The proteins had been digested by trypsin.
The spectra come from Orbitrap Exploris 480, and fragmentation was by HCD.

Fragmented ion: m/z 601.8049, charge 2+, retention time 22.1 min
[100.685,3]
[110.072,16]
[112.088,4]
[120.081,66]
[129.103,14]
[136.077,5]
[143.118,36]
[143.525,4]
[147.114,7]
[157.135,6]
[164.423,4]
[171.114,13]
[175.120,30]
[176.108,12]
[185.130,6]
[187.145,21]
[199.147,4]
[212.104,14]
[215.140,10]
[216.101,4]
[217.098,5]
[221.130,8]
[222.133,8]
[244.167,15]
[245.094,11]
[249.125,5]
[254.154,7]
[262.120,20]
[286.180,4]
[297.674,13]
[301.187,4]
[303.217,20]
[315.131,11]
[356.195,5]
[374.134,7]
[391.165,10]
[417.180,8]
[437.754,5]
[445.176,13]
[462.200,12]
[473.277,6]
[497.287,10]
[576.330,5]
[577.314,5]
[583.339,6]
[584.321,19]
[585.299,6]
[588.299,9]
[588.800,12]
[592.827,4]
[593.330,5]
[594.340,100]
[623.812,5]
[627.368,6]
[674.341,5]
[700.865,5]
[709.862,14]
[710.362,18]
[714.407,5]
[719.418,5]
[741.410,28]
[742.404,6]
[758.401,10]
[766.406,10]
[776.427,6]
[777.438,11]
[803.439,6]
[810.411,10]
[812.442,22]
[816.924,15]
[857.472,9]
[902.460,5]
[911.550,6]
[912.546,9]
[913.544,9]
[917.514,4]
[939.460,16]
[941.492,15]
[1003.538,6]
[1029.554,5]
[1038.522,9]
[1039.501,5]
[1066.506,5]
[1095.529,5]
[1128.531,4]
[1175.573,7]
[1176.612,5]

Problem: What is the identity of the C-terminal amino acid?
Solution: Residue: arginine (R).

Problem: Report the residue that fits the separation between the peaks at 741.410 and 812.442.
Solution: The difference is 71.032, which corresponds to alanine (A), residue mass 71.037.

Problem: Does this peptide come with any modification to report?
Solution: No, there is none to report.

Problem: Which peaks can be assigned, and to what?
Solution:
y1 +R	175.120
y5	497.287
y6 +P	594.340
y6²⁺	297.674
y7 +F	741.410
y8 +A	812.442
y9 +E	941.492
b2 +FN	262.120
b3 +E	391.165
b4 +A	462.200
y6-NH3	577.314
b2-NH3	245.094
b3-NH3	374.134
b4-NH3	445.176
int NEA	315.131
imm(R-NH3)	112.088
imm(F)	120.081

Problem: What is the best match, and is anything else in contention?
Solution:
#1 FNEAFPPGPAR - 99%

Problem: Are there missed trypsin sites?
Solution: None were missed.

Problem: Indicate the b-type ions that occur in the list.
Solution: b2, b3 and b4.

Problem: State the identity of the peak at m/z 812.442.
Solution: The ion observed at m/z 812.442 is y8. It represents the last 8 residues (AFPPGPAR), charge 1+.

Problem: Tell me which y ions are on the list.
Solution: y1, y5, y6, y7, y8 and y9.